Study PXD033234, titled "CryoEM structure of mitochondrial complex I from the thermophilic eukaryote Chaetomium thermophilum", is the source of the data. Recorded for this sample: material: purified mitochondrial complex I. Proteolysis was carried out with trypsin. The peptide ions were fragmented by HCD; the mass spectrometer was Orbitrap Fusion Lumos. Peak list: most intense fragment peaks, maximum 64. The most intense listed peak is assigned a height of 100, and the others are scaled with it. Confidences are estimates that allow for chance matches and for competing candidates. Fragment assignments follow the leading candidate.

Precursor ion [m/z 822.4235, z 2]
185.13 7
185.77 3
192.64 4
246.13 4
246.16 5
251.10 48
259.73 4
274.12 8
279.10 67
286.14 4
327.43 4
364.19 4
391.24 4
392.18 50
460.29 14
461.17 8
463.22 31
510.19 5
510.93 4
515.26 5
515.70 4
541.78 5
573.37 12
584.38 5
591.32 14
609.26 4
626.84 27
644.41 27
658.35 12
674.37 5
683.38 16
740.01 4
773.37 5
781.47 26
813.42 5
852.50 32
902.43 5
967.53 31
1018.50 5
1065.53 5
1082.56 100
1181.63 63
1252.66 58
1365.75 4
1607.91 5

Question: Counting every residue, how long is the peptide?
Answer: Peptide length = 15 residues.

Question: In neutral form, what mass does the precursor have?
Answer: The neutral mass is 1642.832 Da, from (m/z − 1.00728) × 2.

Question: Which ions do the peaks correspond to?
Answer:
| m/z | ion |
|---|---|
| 246.16 | y2 +AR |
| 460.29 | y4 +TL |
| 573.37 | y5 +I |
| 644.41 | y6 +A |
| 781.47 | y7 +H |
| 391.24 | y7^2+ |
| 852.50 | y8 +A |
| 967.53 | y9 +D |
| 1082.56 | y10 +D |
| 541.78 | y10^2+ |
| 1181.63 | y11 +V |
| 591.32 | y11^2+ |
| 1252.66 | y12 +A |
| 626.84 | y12^2+ |
| 1365.75 | y13 +L |
| 683.38 | y13^2+ |
| 279.10 | b2 +DY |
| 392.18 | b3 +L |
| 463.22 | b4 +A |
| 1065.53 | y10-NH3 |
| 674.37 | y13-H2O^2+ |
| 251.10 | a2 |
| 364.19 | a3 |
| 813.42 | precursor-H2O^2+ |
| 185.13 | internal-LA |
| 286.14 | internal-AVD |

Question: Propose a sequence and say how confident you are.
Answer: {"DYLAVDDAHAITLAR": 0.99}

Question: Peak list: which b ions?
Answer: b2, b3 and b4.

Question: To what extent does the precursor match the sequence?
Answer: Against the calculated m/z of 822.4230, the error is +0.6 ppm.

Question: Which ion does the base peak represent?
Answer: m/z 1082.56 represents y10, namely the last 10 residues (DDAHAITLAR), charge 1+.